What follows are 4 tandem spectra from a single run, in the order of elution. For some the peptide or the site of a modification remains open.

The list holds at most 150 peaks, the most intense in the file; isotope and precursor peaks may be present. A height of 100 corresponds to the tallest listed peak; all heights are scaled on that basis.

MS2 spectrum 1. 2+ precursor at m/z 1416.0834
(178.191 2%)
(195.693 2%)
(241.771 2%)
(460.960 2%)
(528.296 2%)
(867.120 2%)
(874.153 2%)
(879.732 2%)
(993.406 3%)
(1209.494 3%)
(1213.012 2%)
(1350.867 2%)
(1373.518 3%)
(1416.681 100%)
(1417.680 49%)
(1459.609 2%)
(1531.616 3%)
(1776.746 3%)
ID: SISQSSTDSYSSAASYTDSSDDETSPR (confidence 60%)
Ions assigned: 993.41 y9+ | 1209.49 y11+ | 1459.61 b15+

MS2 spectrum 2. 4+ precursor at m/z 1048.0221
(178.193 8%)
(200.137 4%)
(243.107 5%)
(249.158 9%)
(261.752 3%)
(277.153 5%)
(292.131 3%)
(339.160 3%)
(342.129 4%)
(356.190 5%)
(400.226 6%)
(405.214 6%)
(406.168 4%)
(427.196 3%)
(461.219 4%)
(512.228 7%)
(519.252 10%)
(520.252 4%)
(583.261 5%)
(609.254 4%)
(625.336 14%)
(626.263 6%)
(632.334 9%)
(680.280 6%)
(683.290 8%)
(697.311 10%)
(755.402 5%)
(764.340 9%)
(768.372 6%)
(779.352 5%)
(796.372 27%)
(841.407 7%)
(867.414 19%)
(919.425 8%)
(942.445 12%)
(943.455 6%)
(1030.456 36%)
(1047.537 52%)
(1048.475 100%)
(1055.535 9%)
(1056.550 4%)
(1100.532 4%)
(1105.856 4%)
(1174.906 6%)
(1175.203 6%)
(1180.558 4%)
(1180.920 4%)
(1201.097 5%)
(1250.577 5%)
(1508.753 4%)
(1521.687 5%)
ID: no confident match

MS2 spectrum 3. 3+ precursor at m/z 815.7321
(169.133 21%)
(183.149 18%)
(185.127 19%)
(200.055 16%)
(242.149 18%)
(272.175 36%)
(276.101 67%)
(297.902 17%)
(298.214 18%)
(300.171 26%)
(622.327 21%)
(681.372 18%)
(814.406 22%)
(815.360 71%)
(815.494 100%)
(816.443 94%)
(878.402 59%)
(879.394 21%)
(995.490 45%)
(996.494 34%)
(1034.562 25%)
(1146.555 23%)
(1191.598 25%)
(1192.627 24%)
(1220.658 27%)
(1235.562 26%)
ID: no confident match

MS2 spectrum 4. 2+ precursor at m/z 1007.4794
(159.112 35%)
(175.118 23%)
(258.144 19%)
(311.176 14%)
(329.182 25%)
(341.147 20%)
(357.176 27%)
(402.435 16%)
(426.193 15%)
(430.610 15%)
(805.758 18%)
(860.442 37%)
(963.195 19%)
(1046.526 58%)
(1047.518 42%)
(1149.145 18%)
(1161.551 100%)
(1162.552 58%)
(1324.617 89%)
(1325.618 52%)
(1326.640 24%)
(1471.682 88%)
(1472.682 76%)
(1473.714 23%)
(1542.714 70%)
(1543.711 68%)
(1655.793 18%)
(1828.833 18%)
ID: not identified

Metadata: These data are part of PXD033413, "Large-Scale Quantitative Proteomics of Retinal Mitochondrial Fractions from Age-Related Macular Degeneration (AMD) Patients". Sample source (organism): Homo sapiens. Sample details: material: retinal pigment epithelium, organelle-enriched fraction; clinical group: no AMD (Minnesota Grading System stage 1). The protein sample was treated with trypsin for digestion. Instrument = Orbitrap Fusion Lumos.